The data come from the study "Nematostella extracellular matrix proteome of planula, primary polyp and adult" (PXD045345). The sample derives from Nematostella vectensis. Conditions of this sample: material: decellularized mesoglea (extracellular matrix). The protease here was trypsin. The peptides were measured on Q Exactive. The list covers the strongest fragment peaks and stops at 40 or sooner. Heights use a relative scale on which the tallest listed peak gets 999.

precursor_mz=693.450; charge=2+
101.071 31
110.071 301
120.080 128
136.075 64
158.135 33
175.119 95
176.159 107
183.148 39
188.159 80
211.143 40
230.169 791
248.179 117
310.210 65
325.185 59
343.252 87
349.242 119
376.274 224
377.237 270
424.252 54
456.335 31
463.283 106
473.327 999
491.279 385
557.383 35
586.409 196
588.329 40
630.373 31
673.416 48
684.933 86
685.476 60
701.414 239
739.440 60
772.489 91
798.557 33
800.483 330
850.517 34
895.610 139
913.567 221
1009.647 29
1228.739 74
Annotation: y1 +K(tmt) (376.27), y2 +P (473.33), y3 +I (586.41), y4 +V (685.48), y5 +L (798.56), y6 +P (895.61), y7 +N (1009.65), b1 +(tmt)-F (377.24), b2 +N (491.28), b3 +P (588.33), b4 +L (701.41), b5 +V (800.48), b6 +I (913.57), a1 (349.24), a2 (463.28), a4 (673.42), a5 (772.49), precursor-NH3^2 (684.93), internal PL-CO (183.15), internal PL (211.14), internal PLV (310.21), internal NPL (325.19), internal NPLV (424.25), Imm-F (120.08), whole tag (230.17)
Rank 1: (tmt)-FNPLVIPK(tmt), probability 0.99
Calculated mass: 1384.8848 Da; Matched intensity: 80%; Bond coverage: 7 of 7; Source protein: Bms1-type G domain-containing protein (NEMVEDRAFT_v1g229658, A7S8M5); Location: 925-932; Organism: Nematostella vectensis; Precursor neutral mass: 1384.885 Da; Order not shown by the fragments: none